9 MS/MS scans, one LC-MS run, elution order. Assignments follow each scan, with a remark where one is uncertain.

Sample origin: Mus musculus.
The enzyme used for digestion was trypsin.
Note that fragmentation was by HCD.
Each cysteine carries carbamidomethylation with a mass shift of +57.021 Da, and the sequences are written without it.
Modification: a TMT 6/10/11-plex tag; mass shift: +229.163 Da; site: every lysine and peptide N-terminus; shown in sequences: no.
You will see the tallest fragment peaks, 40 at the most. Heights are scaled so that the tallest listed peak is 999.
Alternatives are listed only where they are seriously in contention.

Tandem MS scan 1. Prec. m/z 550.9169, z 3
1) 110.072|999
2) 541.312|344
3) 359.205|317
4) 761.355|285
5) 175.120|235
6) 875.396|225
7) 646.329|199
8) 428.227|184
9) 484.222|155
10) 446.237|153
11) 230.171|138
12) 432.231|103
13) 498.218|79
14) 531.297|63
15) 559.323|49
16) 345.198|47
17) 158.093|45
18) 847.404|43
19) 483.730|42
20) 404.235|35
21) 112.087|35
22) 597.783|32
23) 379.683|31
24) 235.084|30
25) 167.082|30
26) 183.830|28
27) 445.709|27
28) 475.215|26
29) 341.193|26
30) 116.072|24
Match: DSVDDNHLS(ph)PSR
Match probability: 0.98
Also possible: none
Precursor mass error: +2.4 ppm
Measured neutral mass: 1649.729 Da
Marked peaks: [(175.120, "y1+ +R"), (359.205, "y3+ +PS"), (345.198, "b1+ +D"), (432.231, "b2+ +S"), (531.297, "b3+ +V"), (646.329, "b4+ +D"), (761.355, "b5+ +D"), (875.396, "b6+ +N"), (158.093, "y1-NH3+"), (341.193, "y3-H2O+"), (428.227, "y4-H3PO4+"), (541.312, "y5-H3PO4+"), (498.218, "b7-NH3++"), (597.783, "b9-H3PO4++"), (404.235, "a2+"), (847.404, "a6+"), (110.072, "H immonium"), (112.087, "R-NH3 immonium"), (230.171, "tag ion")]

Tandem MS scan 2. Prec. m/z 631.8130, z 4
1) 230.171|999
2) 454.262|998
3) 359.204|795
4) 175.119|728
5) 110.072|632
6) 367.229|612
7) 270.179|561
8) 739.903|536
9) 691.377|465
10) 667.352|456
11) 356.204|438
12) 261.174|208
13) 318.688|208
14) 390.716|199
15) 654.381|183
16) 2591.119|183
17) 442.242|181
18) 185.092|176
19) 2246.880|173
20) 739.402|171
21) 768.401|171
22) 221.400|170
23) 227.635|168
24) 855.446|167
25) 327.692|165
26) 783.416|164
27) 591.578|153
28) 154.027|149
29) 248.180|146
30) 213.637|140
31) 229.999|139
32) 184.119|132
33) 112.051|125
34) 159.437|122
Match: HSLSGSSPGM(ox)KDTPQT(ph)PSR
Match probability: 0.98
Also possible: none
Precursor mass error: +1.4 ppm
Measured neutral mass: 2523.223 Da
Marked peaks: [(175.119, "y1+ +R"), (359.204, "y3+ +PS"), (367.229, "b1+ +H"), (184.119, "b1++"), (454.262, "b2+ +S"), (227.635, "b2++"), (654.381, "b4+ +LS"), (327.692, "b4++"), (356.204, "b5++ +G"), (442.242, "y4-H3PO4+"), (667.352, "y6-H3PO4+"), (768.401, "y7-H3PO4+"), (318.688, "b4-H2O++"), (390.716, "b6-H2O++"), (185.092, "internal-SP"), (110.072, "H immonium"), (230.171, "tag ion")]

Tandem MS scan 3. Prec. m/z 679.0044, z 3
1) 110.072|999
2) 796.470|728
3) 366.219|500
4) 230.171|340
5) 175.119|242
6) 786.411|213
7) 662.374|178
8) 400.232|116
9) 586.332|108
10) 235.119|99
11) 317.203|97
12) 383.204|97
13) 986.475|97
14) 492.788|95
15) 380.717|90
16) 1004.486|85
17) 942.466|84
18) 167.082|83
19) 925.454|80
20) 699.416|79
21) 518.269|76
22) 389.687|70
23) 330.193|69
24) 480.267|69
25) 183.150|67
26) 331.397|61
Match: SQS(ph)SGSSATHPISVPGAR
Match probability: 0.25
Also possible: SQSSGS(ph)SATHPISVPGAR, 0.15; SQSSGSS(ph)ATHPISVPGAR, 0.15; SQSS(ph)GSSATHPISVPGAR, 0.15
Measured neutral mass: 2033.991 Da
Marked peaks for the first candidate: [(175.119, "y1+ +R"), (400.232, "y4+ +PGA"), (586.332, "y6+ +SV"), (699.416, "y7+ +I"), (796.470, "y8+ +P"), (317.203, "b1+ +S"), (383.204, "y4-NH3+"), (1004.486, "b9-H3PO4+"), (235.119, "internal-HP"), (110.072, "H immonium"), (230.171, "tag ion")]

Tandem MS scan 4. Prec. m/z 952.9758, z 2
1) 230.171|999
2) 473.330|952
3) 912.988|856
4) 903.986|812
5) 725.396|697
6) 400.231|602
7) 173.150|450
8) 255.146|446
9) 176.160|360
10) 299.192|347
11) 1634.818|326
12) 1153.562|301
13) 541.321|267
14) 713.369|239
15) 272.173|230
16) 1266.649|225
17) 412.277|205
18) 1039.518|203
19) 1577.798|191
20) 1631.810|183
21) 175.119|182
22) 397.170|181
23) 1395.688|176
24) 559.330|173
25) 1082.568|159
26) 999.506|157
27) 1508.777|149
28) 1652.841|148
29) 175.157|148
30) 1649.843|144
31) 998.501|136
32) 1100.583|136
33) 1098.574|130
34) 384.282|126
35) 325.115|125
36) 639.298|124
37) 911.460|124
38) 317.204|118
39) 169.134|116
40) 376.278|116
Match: S(ph)LELNGAGEPVEGAPR
Match probability: 0.99
Also possible: none
Precursor mass error: +6.7 ppm
Measured neutral mass: 1903.937 Da
Marked peaks: [(175.119, "y1+ +R"), (272.173, "y2+ +P"), (400.231, "y4+ +GA"), (725.396, "y7+ +PVE"), (911.460, "y9+ +GE"), (1039.518, "y11+ +GA"), (1153.562, "y12+ +N"), (1266.649, "y13+ +L"), (1395.688, "y14+ +E"), (1508.777, "y15+ +L"), (397.170, "b1+ +S(ph)"), (639.298, "b3+ +LE"), (255.146, "y2-NH3+"), (412.277, "b2-H3PO4+"), (541.321, "b3-H3PO4+"), (1082.568, "b9-H3PO4+"), (903.986, "precursor-H3PO4++"), (230.171, "tag ion")]

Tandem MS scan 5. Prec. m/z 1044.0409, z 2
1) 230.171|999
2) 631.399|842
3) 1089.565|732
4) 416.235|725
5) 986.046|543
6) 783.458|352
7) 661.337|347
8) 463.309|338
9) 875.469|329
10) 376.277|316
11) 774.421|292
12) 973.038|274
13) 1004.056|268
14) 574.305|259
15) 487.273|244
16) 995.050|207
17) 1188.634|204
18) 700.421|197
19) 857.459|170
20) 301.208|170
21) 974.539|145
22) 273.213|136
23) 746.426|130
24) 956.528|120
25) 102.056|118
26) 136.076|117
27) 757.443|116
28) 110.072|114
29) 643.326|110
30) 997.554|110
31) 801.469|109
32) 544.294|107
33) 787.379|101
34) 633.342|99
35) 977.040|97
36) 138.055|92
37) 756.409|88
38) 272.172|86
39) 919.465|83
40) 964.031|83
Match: ADASSLTVDVTS(ph)PASK
Match probability: 0.98
Also possible: none
Precursor mass error: +3.4 ppm
Measured neutral mass: 2086.067 Da
Marked peaks: [(376.277, "y1+ +K"), (463.309, "y2+ +S"), (631.399, "y4+ +PA"), (301.208, "b1+ +A"), (416.235, "b2+ +D"), (487.273, "b3+ +A"), (574.305, "b4+ +S"), (661.337, "b5+ +S"), (774.421, "b6+ +L"), (875.469, "b7+ +T"), (974.539, "b8+ +V"), (1089.565, "b9+ +D"), (1188.634, "b10+ +V"), (700.421, "y5-H3PO4+"), (801.469, "y6-H3PO4+"), (643.326, "b5-H2O+"), (756.409, "b6-H2O+"), (857.459, "b7-H2O+"), (956.528, "b8-H2O+"), (273.213, "a1+"), (633.342, "a5+"), (746.426, "a6+"), (995.050, "precursor-H3PO4++"), (230.171, "tag ion")]

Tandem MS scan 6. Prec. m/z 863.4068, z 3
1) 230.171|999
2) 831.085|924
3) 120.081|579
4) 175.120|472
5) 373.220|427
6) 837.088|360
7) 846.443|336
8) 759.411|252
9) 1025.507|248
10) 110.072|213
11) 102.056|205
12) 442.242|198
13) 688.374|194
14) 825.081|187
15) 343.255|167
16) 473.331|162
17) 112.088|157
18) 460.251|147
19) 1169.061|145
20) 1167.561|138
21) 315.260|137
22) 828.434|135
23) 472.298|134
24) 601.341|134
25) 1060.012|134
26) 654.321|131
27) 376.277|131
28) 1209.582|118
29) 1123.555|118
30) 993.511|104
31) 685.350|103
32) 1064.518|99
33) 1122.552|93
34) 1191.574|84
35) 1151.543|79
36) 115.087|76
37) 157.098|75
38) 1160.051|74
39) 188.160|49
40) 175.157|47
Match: LEESASFESLSPSSRPDS(ph)PTR
Match probability: 0.98
Also possible: none
Precursor mass error: -0.8 ppm
Measured neutral mass: 2587.199 Da
Marked peaks: [(175.120, "y1+ +R"), (373.220, "y3+ +PT"), (343.255, "b1+ +L"), (472.298, "b2+ +E"), (601.341, "b3+ +E"), (688.374, "b4+ +S"), (759.411, "b5+ +A"), (846.443, "b6+ +S"), (993.511, "b7+ +F"), (1122.552, "b8+ +E"), (1209.582, "b9+ +S"), (442.242, "y4-H3PO4+"), (654.321, "y6-H3PO4+"), (828.434, "b6-H2O+"), (1191.574, "b9-H2O+"), (315.260, "a1+"), (102.056, "E immonium"), (112.088, "R-NH3 immonium"), (120.081, "F immonium"), (230.171, "tag ion"), (1123.555, "b8+ iso1")]

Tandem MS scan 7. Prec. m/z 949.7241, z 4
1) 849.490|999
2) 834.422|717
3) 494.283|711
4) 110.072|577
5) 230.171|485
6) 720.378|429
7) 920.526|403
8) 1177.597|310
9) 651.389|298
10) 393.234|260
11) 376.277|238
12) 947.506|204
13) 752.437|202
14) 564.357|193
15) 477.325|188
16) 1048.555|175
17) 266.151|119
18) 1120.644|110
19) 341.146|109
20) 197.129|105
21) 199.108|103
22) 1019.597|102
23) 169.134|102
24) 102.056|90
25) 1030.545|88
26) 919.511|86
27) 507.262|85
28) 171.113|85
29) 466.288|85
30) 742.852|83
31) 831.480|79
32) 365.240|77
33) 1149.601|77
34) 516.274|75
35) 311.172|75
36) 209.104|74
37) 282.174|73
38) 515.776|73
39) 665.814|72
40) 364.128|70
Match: YTPENLTEPVS(ph)PSASHYGVEHATVAPTSSTK
Match probability: 0.65
Also possible: YTPENLTEPVSPSAS(ph)HYGVEHATVAPTSSTK, 0.15; YTPENLTEPVSPS(ph)ASHYGVEHATVAPTSSTK, 0.15
Measured neutral mass: 3794.867 Da
Marked peaks for the first candidate: [(376.277, "y1+ +K"), (477.325, "y2+ +T"), (564.357, "y3+ +S"), (651.389, "y4+ +S"), (752.437, "y5+ +T"), (849.490, "y6+ +P"), (920.526, "y7+ +A"), (1019.597, "y8+ +V"), (1120.644, "y9+ +T"), (393.234, "b1+ +Y"), (494.283, "b2+ +T"), (720.378, "b4+ +PE"), (834.422, "b5+ +N"), (947.506, "b6+ +L"), (1048.555, "b7+ +T"), (1177.597, "b8+ +E"), (831.480, "y6-H2O+"), (1030.545, "b7-H2O+"), (365.240, "a1+"), (466.288, "a2+"), (919.511, "a6+"), (1149.601, "a8+"), (169.134, "internal-PV-CO"), (171.113, "internal-VA"), (197.129, "internal-PV"), (199.108, "internal-TP"), (209.104, "internal-HA"), (341.146, "internal-PEN"), (364.128, "internal-PVS(ph)"), (102.056, "E immonium"), (110.072, "H immonium"), (230.171, "tag ion")]

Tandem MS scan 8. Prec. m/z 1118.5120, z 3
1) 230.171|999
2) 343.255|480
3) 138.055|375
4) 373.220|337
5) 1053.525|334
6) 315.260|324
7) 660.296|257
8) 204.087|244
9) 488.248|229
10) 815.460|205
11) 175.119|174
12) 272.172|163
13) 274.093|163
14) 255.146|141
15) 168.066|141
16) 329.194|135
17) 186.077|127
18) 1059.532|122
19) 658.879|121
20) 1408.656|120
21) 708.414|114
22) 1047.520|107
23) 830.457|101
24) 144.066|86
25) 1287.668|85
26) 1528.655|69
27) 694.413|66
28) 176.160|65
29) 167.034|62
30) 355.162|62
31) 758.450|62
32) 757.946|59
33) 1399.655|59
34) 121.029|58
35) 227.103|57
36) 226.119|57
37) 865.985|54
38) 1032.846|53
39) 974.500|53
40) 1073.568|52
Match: LPSSTDKEVVDTLSNGS(ph)ET(ph)DGDDTPR
Match probability: 0.30
Also possible: LPSSTDKEVVDTLS(ph)NGS(ph)ETDGDDTPR, 0.30; LPSSTDKEVVDTLS(ph)NGSET(ph)DGDDTPR, 0.25
Measured neutral mass: 3352.514 Da
Marked peaks for the first candidate: [(175.119, "y1+ +R"), (272.172, "y2+ +P"), (373.220, "y3+ +T"), (488.248, "y4+ +D"), (660.296, "y6+ +GD"), (343.255, "b1+ +L"), (658.879, "b8++"), (708.414, "b9++ +V"), (757.946, "b10++ +V"), (815.460, "b11++ +D"), (865.985, "b12++ +T"), (255.146, "y2-NH3+"), (315.260, "a1+"), (230.171, "tag ion"), (758.450, "b10++ iso1")]

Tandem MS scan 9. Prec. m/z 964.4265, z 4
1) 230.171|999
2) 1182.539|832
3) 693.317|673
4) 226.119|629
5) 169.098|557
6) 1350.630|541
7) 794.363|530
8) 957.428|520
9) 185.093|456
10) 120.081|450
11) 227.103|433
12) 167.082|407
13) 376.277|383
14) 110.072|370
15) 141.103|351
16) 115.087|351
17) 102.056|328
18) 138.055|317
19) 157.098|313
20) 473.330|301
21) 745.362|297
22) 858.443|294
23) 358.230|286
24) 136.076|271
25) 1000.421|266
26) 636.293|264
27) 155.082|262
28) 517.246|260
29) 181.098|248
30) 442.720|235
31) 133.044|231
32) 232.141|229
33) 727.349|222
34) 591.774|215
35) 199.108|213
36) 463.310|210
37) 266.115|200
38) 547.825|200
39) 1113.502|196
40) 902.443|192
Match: QT(ph)STGSELCSPGPGSGSFLEESPAPQYTGPFCGR
Match probability: 0.30
Also possible: QTS(ph)TGSELCSPGPGSGSFLEESPAPQYTGPFCGR, 0.25; QTST(ph)GSELCSPGPGSGSFLEESPAPQYTGPFCGR, 0.15; QTSTGS(ph)ELCSPGPGSGSFLEESPAPQYTGPFCGR, 0.15
Measured neutral mass: 3853.677 Da
Marked peaks for the first candidate: [(232.141, "y2+ +GR"), (636.293, "y5+ +PFC"), (693.317, "y6+ +G"), (794.363, "y7+ +T"), (957.428, "y8+ +Y"), (1182.539, "y10+ +PQ"), (591.774, "y10++"), (1350.630, "y12+ +PA"), (358.230, "b1+ +Q"), (1000.421, "b7+"), (1113.502, "b8+ +L"), (902.443, "b7-H3PO4+"), (102.056, "E immonium"), (120.081, "F immonium"), (133.044, "C(cam) immonium"), (136.076, "Y immonium"), (230.171, "tag ion")]